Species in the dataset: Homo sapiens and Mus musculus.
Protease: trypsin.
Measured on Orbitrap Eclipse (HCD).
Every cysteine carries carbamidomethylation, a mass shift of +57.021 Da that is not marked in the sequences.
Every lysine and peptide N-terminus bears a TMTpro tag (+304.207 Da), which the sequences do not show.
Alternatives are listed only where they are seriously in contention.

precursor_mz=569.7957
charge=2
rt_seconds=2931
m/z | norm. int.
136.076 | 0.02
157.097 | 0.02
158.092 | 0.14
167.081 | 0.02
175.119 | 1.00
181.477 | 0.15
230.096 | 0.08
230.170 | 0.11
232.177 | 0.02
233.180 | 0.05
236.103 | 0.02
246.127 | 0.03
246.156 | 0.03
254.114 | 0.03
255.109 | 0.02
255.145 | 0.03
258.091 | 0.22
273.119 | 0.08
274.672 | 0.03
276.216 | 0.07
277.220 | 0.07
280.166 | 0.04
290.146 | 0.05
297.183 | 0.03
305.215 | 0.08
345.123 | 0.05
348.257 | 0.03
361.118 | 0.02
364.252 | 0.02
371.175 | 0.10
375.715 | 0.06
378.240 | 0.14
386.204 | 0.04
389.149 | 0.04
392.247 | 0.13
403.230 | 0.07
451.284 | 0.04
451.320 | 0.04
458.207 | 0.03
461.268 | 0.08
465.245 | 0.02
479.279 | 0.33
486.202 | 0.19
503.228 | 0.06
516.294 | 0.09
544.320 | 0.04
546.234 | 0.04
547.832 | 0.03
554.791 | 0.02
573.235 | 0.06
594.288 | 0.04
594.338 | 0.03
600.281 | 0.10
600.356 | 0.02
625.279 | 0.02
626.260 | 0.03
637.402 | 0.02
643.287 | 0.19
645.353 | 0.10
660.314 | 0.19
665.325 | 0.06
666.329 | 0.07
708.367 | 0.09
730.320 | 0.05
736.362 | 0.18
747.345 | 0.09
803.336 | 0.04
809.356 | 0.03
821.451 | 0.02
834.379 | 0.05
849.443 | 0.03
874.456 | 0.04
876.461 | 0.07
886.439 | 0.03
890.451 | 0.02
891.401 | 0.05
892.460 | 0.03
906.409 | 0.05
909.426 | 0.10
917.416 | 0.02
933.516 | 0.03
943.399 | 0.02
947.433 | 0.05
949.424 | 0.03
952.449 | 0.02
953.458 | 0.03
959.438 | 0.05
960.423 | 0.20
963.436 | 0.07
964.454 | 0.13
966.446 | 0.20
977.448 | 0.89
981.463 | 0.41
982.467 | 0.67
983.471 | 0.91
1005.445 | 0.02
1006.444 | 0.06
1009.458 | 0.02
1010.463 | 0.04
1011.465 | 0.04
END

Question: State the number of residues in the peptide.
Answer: It has 7 residues.

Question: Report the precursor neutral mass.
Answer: 1137.577 Da, the result of (m/z minus 1.00728) times 2.

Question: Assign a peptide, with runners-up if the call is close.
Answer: SSPCLDR
P(correct): 98%

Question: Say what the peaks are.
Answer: 175.119 is y1+, 290.146 is y2+, 403.230 is y3+, 660.314 is y5+, 747.345 is y6+, 392.247 is b1+, 479.279 is b2+, 736.362 is b4+, 849.443 is b5+, 158.092 is y1-NH3+, 273.119 is y2-NH3+, 386.204 is y3-NH3+, 546.234 is y4-NH3+, 643.287 is y5-NH3+, 730.320 is y6-NH3+, 461.268 is b2-H2O+, 364.252 is a1+, 451.284 is a2+, 708.367 is a4+, 821.451 is a5+, 345.123 is internal-SPC, 371.175 is internal-PCL, 389.149 is internal-CLD, 458.207 is internal-SPCL, 486.202 is internal-PCLD, 305.215 is whole tag

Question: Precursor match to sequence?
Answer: Against the calculated m/z of 569.7959, the error is -0.4 ppm.

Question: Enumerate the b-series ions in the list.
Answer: b1, b2, b4 and b5.